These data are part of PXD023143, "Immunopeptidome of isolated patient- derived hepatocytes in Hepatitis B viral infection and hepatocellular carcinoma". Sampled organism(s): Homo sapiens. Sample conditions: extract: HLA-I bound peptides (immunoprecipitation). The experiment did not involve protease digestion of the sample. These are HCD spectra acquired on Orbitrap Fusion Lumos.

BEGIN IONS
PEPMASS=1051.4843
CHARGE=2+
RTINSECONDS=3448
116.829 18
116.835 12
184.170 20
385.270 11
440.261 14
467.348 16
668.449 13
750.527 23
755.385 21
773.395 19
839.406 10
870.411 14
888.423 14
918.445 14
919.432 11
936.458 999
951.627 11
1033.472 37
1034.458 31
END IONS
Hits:
1) IRPWCYTMDPSVRWEY | 0.60
2) something else | 0.40
Peak labels: 440.261: internal-PSVR; 755.385: internal-PSVRWE; 839.406: y_6; 918.445: y_7-H2O; 919.432: y_7-NH3; 936.458: y_7; 1033.472: b_8-H2O; 1034.458: b_8-NH3